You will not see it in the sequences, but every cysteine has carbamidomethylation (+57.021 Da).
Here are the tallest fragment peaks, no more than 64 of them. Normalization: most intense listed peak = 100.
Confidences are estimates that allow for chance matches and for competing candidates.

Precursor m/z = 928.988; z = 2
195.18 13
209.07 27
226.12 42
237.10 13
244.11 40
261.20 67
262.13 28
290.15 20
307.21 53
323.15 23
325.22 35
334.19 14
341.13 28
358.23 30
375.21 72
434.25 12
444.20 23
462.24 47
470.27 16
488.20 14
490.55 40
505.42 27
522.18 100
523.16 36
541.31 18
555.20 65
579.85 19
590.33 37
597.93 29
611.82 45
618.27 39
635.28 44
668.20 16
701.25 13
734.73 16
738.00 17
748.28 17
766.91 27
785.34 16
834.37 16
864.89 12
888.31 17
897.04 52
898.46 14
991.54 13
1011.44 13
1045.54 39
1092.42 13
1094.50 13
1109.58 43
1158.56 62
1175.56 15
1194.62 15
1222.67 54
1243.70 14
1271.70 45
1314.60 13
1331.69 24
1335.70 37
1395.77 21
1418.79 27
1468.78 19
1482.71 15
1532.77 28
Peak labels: 261.20: y2 +NK, 375.21: y3 +N, 522.18: y4 +F, 635.28: y5 +I, 991.54: y8 +NEI, 1395.77: y12, 1532.77: y13 +H, 766.91: y13^2+, 864.89: y15^2+ +PV, 226.12: b2 +KP, 325.22: b3 +V, 462.24: b4 +H, 618.27: b6 +GV, 1109.58: b10, 555.20: b10^2+, 1222.67: b11 +I, 1335.70: b12 +I, 1482.71: b13 +F, 244.11: y2-NH3, 209.07: b2-NH3, 307.21: b3-H2O, 444.20: b4-H2O, 434.25: a4, 590.33: a6, 1194.62: a11, 748.28: b7-NH3 or y6, 1092.42: y9 or b10-NH3, 523.16: y4 M+1
Sequence: KPVHGVM[+15.9949]TNEIIFNNK
ID confidence: 99%
PTMs: oxidation on M7; Formula: C82H133N23O24S; From protein: Mucin-5AC (MUC5AC, P98088); Order not fixed by the main ion series: G5-V6, M7-T8, N9-E10, N15-K16

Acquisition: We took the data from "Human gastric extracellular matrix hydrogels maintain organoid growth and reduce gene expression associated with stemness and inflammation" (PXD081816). The sample comes from Homo sapiens. Sample conditions: clinical group: normal; extract: chloroform/methanol precipitated protein, tryptic digest. The protein sample was treated with trypsin for digestion. Tandem mass spectra were obtained on Orbitrap Eclipse. MS2 resolution: low (0.5 m/z tolerance).